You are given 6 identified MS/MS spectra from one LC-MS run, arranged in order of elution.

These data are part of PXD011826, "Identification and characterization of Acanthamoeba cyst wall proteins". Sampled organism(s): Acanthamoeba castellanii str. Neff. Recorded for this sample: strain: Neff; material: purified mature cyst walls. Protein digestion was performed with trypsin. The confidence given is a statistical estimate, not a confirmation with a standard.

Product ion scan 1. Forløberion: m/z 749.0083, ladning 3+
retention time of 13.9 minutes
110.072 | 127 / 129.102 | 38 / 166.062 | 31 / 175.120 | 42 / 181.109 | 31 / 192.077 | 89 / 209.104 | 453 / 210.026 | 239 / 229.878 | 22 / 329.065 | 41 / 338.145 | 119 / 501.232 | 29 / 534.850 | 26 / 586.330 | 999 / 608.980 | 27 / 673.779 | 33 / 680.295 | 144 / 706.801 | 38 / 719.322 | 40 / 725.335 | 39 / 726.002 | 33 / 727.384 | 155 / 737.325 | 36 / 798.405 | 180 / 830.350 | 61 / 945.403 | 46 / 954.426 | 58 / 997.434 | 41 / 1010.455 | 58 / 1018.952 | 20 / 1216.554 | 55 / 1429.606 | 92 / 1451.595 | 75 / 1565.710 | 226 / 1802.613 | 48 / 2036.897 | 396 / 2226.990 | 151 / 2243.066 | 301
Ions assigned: {"y1+ +R": 175.120, "y5+": 586.330, "y7+ +PD": 798.405, "y11+": 1216.554, "y14+ +PDH": 1565.710, "y17++ +ENV": 954.426, "y18+ +E": 2036.897, "y18++": 1018.952, "b2+ +AH": 209.104, "b3+ +E": 338.145, "b6+ +ENV": 680.295, "b12++": 673.779, "b15++ +TPD": 830.350, "y18-NH3++": 1010.455, "b13-H2O+": 1429.606, "a2+": 181.109, "H immonium": 110.072}
Putative peptide: AHEENVPDHSETTPDPGKER 0.90
From protein: Uncharacterized protein (ACA1_238620, L8GJV5)

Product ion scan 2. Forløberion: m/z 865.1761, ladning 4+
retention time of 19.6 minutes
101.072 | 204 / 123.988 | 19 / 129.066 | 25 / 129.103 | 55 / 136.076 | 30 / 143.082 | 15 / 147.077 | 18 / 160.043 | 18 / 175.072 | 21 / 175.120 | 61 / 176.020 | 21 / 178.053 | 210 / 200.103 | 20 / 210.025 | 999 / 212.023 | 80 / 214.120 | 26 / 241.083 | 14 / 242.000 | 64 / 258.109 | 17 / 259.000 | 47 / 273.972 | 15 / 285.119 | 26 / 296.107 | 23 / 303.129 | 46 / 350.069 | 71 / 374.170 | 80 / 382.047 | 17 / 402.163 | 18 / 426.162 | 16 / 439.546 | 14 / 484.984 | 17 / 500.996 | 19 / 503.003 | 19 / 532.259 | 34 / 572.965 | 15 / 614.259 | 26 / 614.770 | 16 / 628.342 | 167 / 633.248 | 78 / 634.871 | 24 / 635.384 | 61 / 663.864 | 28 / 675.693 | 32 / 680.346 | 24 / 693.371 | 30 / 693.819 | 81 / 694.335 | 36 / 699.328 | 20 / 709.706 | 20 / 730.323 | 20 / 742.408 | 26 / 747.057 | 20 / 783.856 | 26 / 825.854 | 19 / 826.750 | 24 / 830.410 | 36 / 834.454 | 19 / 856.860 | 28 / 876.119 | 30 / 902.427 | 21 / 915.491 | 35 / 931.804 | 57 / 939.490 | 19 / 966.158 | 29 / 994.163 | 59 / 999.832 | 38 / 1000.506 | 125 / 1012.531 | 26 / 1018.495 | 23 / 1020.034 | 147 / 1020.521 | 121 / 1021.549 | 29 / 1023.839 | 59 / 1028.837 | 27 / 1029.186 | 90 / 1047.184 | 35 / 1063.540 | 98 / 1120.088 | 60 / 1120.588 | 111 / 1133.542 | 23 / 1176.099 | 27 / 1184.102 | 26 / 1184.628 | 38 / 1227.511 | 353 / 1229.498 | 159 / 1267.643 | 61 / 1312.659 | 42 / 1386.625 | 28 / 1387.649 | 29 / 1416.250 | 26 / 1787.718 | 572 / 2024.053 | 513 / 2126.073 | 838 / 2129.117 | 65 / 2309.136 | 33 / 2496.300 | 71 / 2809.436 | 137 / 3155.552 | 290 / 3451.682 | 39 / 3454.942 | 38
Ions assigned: {"y1+ +R": 175.120, "y6+": 628.342, "y14++": 742.408, "y19++": 1020.034, "y19+++": 680.346, "y20+ +S": 2126.073, "y20++": 1063.540, "y21++ +I": 1120.088, "y21+++": 747.057, "y22++ +Q": 1184.102, "y24++ +EQ": 1312.659, "y26+ +GQ": 2809.436, "y27+++ +S": 966.158, "y28+++ +T": 999.832, "y29+++ +S": 1028.837, "y30+ +A": 3155.552, "b2+ +SS": 175.072, "b3+ +Q": 303.129, "b4+ +A": 374.170, "b3-H2O+": 285.119, "a2+": 147.077, "int SGQE": 402.163, "Q immonium": 101.072, "y21++ isotope": 1120.588}
Putative peptide: SSQASTSGQEQQISGQEQLGEKGKEQVPIGGER 0.90
From protein: Hsp20/alpha crystallin superfamily protein (ACA1_390590, L8GQ10)

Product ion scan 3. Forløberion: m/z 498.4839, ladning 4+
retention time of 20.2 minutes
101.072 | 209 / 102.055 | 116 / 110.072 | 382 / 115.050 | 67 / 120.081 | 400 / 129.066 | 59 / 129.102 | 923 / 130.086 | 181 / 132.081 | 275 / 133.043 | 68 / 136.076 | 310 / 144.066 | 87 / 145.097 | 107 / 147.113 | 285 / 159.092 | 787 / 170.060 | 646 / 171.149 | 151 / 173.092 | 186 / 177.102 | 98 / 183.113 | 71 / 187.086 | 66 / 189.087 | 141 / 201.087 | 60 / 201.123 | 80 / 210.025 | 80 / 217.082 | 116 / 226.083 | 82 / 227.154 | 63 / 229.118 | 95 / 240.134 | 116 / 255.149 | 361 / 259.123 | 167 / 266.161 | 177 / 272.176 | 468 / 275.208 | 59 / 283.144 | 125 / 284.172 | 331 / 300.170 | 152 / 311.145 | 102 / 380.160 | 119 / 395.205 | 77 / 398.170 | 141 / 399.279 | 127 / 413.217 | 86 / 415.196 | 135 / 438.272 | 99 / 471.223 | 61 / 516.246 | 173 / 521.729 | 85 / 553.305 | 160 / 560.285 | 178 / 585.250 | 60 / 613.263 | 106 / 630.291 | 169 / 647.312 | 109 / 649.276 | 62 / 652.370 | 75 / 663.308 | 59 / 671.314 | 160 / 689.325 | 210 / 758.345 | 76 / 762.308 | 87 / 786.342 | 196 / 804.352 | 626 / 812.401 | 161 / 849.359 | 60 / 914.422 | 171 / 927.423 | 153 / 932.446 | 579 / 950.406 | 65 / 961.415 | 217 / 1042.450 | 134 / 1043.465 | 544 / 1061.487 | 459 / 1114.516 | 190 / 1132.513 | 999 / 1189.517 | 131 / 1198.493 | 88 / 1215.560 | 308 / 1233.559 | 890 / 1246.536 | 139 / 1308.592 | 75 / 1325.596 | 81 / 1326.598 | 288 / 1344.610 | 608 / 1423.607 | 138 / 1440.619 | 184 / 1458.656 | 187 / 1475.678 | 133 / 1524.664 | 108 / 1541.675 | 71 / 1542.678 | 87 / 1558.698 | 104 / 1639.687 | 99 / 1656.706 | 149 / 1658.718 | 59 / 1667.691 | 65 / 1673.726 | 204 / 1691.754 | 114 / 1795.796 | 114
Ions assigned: {"y1+ +K": 147.113, "y2+ +H": 284.172, "y3+ +E": 413.217, "y4+ +F": 560.285, "y5+ +E": 689.325, "y6+ +D": 804.352, "y7+ +K": 932.446, "y8+ +E": 1061.487, "y12+": 1475.678, "y14+ +DT": 1691.754, "b2+ +WL": 300.170, "b3+ +D": 415.196, "b4+ +T": 516.246, "b5+ +N": 630.291, "b6+ +Q": 758.345, "y1-H2O+": 129.102, "y1-NH3+": 130.086, "y2-H2O+": 266.161, "y3-H2O+": 395.205, "y5-H2O+": 671.314, "y6-H2O+": 786.342, "y9-H2O+": 1114.516, "y10-H2O+": 1215.560, "y11-NH3+": 1344.610, "y12-NH3+": 1458.656, "y13-H2O+": 1558.698, "y14-H2O+": 1673.726, "b5-NH3+": 613.263, "b9-NH3+": 1042.450, "a2+": 272.176, "int TA-CO": 145.097, "int TA": 173.092, "int DT-CO": 189.087, "int AE": 201.087, "int LD-CO": 201.123, "int DT": 217.082, "int LD": 229.118, "Q immonium": 101.072, "E immonium": 102.055, "H immonium": 110.072, "F immonium": 120.081, "W immonium": 159.092}
Putative peptide: WLDTNQTAEKDEFEHK 0.99
From protein: High molecular weight heat shock protein (ACA1_387860, L8GG56)
Likely interfering peptide: VVKEEYGFDDC(cam)VDYKK/4 at m/z 499.24, with y2+ 275.208, y3+ 438.272, y5+ 652.370, y6+ 812.401, y7+ 927.423, y9+ 1189.517, y10+ 1246.536, y13+ 1667.691, y14+ 1795.796

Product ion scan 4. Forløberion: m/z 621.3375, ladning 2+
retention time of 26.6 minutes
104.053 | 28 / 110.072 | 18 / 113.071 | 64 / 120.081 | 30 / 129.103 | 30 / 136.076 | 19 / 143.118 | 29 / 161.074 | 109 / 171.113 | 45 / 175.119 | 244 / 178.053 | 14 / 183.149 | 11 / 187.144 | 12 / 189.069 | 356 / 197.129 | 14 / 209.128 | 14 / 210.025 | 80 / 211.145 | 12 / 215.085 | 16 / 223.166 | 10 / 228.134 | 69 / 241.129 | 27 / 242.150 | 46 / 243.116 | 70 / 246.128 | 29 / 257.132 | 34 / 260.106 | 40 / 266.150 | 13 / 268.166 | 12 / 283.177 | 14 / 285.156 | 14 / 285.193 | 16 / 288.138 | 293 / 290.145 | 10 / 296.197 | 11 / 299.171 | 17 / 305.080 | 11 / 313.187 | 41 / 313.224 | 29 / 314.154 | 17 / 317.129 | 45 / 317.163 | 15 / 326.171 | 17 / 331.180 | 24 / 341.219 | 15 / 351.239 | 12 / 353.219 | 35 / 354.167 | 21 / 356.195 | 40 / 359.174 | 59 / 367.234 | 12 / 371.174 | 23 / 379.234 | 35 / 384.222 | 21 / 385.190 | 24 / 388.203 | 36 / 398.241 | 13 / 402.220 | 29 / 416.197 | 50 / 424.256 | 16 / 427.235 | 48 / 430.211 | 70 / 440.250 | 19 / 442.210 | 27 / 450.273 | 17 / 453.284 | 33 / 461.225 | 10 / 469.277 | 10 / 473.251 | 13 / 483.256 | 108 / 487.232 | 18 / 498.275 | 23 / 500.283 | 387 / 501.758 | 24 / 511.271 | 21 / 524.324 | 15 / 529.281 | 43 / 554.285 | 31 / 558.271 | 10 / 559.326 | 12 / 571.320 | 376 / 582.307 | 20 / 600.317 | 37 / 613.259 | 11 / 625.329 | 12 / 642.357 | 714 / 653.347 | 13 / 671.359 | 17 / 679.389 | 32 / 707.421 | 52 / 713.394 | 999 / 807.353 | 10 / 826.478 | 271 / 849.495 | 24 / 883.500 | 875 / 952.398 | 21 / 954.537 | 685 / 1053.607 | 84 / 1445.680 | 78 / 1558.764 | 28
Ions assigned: {"y1+ +R": 175.119, "y2+ +D": 290.145, "y4+ +PL": 500.283, "y5+ +A": 571.320, "y6+ +A": 642.357, "y7+ +A": 713.394, "y8+ +L": 826.478, "y9+ +G": 883.500, "y10+ +A": 954.537, "y11+ +V": 1053.607, "b2+ +GM": 189.069, "b3+ +V": 288.138, "b4+ +A": 359.174, "b5+ +G": 416.197, "b6+ +L": 529.281, "b7+ +A": 600.317, "b8+ +A": 671.359, "y4-NH3+": 483.256, "y6-NH3+": 625.329, "b6-H2O+": 511.271, "b7-H2O+": 582.307, "b8-H2O+": 653.347, "a2+": 161.074, "a4+": 331.180, "a5+": 388.203, "int VA-CO": 143.118, "int VA": 171.113, "int PL-CO": 183.149, "int PL": 211.145, "int VAG": 228.134, "int AGL": 242.150, "int AGLA": 313.187, "int PLD": 326.171, "int VAGL": 341.219, "int AAPL": 353.219, "M immonium": 104.053}
Putative peptide: GMVAGLAAAPLDR 0.99
From protein: Hemerythrin hhe cation binding subfamily protein (ACA1_272250, L8HFD2)

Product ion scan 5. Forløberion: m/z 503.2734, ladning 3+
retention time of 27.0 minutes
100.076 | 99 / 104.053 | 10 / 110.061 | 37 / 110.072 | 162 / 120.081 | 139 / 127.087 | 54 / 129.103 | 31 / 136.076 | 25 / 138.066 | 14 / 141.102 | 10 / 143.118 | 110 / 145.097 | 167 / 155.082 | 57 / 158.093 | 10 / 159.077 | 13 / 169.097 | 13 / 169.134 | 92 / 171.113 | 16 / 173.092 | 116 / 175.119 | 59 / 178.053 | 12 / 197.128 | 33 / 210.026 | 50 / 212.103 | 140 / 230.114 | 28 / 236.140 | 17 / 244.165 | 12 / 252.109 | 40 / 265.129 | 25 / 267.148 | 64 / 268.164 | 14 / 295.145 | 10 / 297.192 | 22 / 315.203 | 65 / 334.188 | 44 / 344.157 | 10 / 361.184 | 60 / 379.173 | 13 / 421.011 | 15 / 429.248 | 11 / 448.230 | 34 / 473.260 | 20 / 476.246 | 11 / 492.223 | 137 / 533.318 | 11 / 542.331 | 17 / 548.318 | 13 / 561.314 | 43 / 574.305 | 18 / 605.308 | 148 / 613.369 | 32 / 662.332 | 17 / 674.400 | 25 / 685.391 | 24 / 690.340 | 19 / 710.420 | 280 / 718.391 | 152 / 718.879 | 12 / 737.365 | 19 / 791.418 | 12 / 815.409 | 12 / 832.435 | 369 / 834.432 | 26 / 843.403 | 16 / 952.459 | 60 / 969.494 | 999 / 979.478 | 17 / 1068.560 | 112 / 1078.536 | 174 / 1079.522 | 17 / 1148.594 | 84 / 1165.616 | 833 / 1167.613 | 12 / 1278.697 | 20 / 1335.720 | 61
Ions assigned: {"y1+ +R": 175.119, "y3+ +GE": 361.184, "y4+ +M": 492.223, "y5+ +L": 605.308, "y6+ +L": 718.391, "y7+ +N": 832.435, "y8+ +H": 969.494, "y9+ +V": 1068.560, "y10+ +P": 1165.616, "y11+ +I": 1278.697, "y12+ +G": 1335.720, "b2+ +AT": 173.092, "b3+ +G": 230.114, "y1-NH3+": 158.093, "y3-NH3+": 344.157, "y7-NH3+": 815.409, "y8-NH3+": 952.459, "y8-H2O++": 476.246, "y10-NH3+": 1148.594, "y10-H2O++": 574.305, "b2-H2O+": 155.082, "b3-H2O+": 212.103, "a2+": 145.097, "int GI-CO": 143.118, "int TG": 159.077, "int PV-CO": 169.134, "int GI": 171.113, "int PV": 197.128, "int HN": 252.109, "int GIP": 268.164, "int PVH": 334.188, "int PVHN": 448.230, "int PVHNL": 561.314, "int PVHNLL": 674.400, "M immonium": 104.053, "H immonium": 110.072}
Putative peptide: ATGIPVHNLLMGER 0.99
From protein: ATPase with chaperone activity, putative (ACA1_369850, L8GZ67)

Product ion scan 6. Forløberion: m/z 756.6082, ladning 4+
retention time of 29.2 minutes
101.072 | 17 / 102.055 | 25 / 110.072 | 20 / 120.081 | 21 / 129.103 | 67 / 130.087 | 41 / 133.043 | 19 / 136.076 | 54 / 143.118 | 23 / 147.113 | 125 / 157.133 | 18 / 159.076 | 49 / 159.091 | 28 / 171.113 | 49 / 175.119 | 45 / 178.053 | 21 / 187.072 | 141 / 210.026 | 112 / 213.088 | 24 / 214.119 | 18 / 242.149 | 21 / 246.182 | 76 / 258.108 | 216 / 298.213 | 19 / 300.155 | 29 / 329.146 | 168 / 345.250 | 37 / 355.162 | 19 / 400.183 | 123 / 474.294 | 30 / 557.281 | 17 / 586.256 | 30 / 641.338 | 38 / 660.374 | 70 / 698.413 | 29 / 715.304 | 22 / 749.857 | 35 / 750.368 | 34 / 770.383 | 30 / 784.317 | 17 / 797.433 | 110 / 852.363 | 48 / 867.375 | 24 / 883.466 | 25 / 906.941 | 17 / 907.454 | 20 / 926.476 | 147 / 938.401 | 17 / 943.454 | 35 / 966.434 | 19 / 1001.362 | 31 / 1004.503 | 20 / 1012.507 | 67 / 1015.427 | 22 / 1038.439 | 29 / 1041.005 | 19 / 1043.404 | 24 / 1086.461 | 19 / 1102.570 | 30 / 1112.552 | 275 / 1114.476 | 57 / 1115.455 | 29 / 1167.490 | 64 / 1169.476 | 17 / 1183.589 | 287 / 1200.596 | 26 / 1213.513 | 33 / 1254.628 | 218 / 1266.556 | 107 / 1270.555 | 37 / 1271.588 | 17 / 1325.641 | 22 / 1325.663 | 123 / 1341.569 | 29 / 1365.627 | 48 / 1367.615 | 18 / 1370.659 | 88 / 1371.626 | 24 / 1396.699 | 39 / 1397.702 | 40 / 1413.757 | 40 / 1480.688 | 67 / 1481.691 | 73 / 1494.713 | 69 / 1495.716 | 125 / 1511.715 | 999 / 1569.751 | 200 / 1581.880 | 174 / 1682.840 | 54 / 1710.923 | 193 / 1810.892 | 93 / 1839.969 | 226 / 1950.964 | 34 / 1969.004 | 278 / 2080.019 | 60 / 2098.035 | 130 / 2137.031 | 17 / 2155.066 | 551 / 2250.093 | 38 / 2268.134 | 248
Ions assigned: {"y1+ +R": 175.119, "y5+": 641.338, "y6+ +E": 770.383, "y7+ +L": 883.466, "y8+ +E": 1012.507, "y12+": 1370.659, "y13++ +Q": 749.857, "y14+ +A": 1569.751, "y15+ +L": 1682.840, "y17+ +GA": 1810.892, "b2+ +IG": 171.113, "b10+": 1114.476, "b12+ +VG": 1270.555, "y13-H2O+": 1480.688, "y13-NH3+": 1481.691, "a2+": 143.118, "Q immonium": 101.072, "E immonium": 102.055, "H immonium": 110.072, "C(cam) immonium": 133.043, "Y immonium": 136.076}
Putative peptide: IGC(cam)PGHEEYAVGALAQDGSVELEHDTLR 0.90
From protein: Phosphoribosyltransferase domain-containing protein (ACA1_183300, L8HAD1)
Likely interfering peptide: DAAAAWEHWEVVK/2 at m/z 756.37, with y1+ 147.113, b2+ 187.072, y2+ 246.182, b3+ 258.108, b4+ 329.146, y3+ 345.250, b5+ 400.183, y4+ 474.294, y5+ 660.374, b7+ 715.304, y6+ 797.433, b8+ 852.363, y7+ 926.476, b9+ 1038.439, y8+ 1112.552, b10+ 1167.490, y9+ 1183.589, y10+ 1254.628, b11+ 1266.556, y11+ 1325.663, b12+ 1365.627, y12+ 1396.699